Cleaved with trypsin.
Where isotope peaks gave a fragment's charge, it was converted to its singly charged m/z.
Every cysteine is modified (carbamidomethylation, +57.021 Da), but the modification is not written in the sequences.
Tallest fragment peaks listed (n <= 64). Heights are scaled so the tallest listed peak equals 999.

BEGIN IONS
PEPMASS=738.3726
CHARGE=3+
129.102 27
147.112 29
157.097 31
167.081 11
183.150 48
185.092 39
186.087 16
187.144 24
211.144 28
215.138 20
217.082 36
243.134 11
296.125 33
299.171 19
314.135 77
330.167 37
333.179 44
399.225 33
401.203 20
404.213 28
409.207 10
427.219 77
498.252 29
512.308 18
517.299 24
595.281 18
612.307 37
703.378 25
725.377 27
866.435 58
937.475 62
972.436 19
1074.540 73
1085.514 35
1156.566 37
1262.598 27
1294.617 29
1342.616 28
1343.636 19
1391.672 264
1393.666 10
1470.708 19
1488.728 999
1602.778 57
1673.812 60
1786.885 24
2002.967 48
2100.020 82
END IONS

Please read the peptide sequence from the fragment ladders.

The uncharged mass of the precursor at m/z 738.3726 (3+) is 2212.096 Da.

Beginning at water plus a proton (19.018), read the y ions from the C-terminus:
y1 147.112: +128.094 = K
y? 333.179: +186.067 = tentatively W, or A + D, or E + G, order unknown
y? 404.213: +71.034 = A
y? 517.299: +113.086 = L/I
y? 703.378: +186.079 = W
y? 866.435: +163.057 = Y
y? 937.475: +71.040 = A
y? 1074.540: +137.065 = H
y? 1294.617: +220.077 = tentatively G + Y, order unknown
y? 1391.672: +97.055 = P
y? 1488.728: +97.056 = P
y? 1602.778: +114.050 = N
y? 1673.812: +71.034 = A
y? 1786.885: +113.073 = L/I
y? 2002.967: +216.082 = tentatively D + T, or E + S, order unknown
y? 2100.020: +97.053 = P
The whole peptide (MH+) lies 113.08 above the last y ion, matching L/I

The b series goes from the N-terminus, and its starting value is a proton (1.007):
b2 211.144: +210.137 = tentatively L/I + P, order unknown
b4 427.219: +216.075 = tentatively D + T, or E + S, order unknown
b? 725.377: +298.158 = an unresolved gap

Partial sequence: LP(216.075 Da)LANPP(220.077 Da)HAYWLA(186.067 Da)K. Any L could be I.

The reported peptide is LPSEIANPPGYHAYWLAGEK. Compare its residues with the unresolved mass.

216.075 = SE (calculated 216.075)
220.077 = GY (calculated 220.085)
186.067 = GE (calculated 186.064)
Peptide mass: 2212.095 Da (calculated).

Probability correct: 0.99
Fragment annotation:
mz,ion
1488.728,y13
1391.672,y12
2100.020,y19
427.219,b4
314.135,int. PSE
1074.540,y9
937.475,y8
1673.812,y15
866.435,y7
1602.778,y14
2002.967,y18
183.150,a2
333.179,y3
185.092,int. PS
330.167,int. SEI
217.082,int. SE
399.225,a4
296.125,int. PSE-H2O
157.097,int. PS-CO
498.252,int. PSEIA
147.112,y1
1294.617,y11
404.213,y4
211.144,b2
725.377,b7
129.102,y1-H2O
703.378,y6
517.299,y5
1786.885,y16
401.203,int. SEIA
215.138,int. EI-CO
1470.708,y13-H2O
299.171,int. IAN
186.087,int. AN
167.081,int. PS-H2O
243.134,int. EI
409.207,b4-H2O